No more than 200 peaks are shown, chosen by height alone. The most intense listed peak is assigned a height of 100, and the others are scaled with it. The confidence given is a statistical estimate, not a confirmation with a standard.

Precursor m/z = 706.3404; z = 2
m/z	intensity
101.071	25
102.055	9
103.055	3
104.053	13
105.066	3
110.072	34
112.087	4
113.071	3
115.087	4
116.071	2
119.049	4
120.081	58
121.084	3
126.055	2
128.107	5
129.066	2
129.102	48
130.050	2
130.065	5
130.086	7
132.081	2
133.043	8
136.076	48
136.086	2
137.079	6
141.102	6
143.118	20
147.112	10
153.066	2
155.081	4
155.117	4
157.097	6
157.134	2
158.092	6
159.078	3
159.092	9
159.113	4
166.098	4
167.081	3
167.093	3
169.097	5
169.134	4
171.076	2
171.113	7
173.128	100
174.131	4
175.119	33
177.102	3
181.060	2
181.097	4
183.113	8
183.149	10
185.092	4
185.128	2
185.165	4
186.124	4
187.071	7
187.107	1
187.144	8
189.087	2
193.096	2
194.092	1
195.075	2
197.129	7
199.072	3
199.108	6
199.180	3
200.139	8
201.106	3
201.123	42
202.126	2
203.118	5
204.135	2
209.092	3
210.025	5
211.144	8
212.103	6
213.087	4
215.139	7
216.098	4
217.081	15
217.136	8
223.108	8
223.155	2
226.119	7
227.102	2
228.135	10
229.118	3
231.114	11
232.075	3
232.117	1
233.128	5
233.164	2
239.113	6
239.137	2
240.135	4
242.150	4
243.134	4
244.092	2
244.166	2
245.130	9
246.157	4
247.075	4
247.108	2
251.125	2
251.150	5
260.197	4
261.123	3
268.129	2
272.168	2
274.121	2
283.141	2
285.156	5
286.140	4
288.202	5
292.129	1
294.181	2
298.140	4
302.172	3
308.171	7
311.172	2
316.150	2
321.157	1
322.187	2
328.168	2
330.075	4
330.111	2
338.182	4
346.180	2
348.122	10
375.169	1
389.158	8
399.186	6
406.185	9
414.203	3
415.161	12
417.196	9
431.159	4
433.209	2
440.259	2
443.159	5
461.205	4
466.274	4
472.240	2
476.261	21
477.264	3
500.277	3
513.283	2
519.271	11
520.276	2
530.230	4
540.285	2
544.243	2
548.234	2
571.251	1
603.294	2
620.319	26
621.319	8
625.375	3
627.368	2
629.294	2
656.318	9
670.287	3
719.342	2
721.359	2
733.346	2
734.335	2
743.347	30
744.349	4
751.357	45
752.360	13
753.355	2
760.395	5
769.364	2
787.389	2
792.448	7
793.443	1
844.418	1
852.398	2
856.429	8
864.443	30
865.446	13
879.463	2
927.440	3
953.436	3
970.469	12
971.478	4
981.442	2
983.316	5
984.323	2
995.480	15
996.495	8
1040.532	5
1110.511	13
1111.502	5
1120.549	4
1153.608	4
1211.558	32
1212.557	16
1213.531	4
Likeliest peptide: TVTDMLMTIC[Carbamidomethyl]AR
Est. probability: 99%
Molecular formula: C57H102N16O19S3; Precursor mass error: -0.5 ppm; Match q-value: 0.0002; Precursor neutral mass: 1410.666 Da
Peak assignments: [(104.053, "imm. M"), (112.087, "imm. R-NH3"), (133.043, "imm. C(cam)"), (158.092, "y1-NH3"), (173.128, "a2"), (174.131, "a2 isotope"), (175.119, "y1"), (183.113, "b2-H2O"), (201.123, "b2"), (202.126, "b2 isotope"), (246.157, "y2"), (298.140, "internal-VTD-H2O"), (302.172, "b3"), (316.150, "internal-VTD"), (328.168, "internal-LMT-H2O"), (330.111, "internal-TDM-H2O"), (346.180, "internal-LMT"), (348.122, "internal-TDM"), (375.169, "internal-TIC[Carbamidomethyl]"), (389.158, "y3-NH3"), (399.186, "b4-H2O"), (406.185, "y3"), (417.196, "b4"), (461.205, "internal-TDML"), (519.271, "y4"), (520.276, "y4 isotope"), (530.230, "b5-H2O"), (548.234, "b5"), (603.294, "y5-NH3"), (620.319, "y5"), (621.319, "y5 isotope"), (733.346, "y6-H2O"), (734.335, "y6-NH3"), (751.357, "y6"), (752.360, "y6 isotope"), (864.443, "y7"), (865.446, "y7 isotope"), (995.480, "y8"), (1110.511, "y9"), (1211.558, "y10"), (1212.557, "y10 isotope")]

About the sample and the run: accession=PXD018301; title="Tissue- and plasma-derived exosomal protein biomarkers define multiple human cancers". Organisms in this study: Homo sapiens and Mus musculus. Recorded for this sample: strain: Pan02 (pancreatic cancer cell line); material: exosomes from cell culture supernatant; extract: sequential ultracentrifugation, tryptic digest. Proteins were subjected to digestion with trypsin. The spectra were recorded with HCD fragmentation.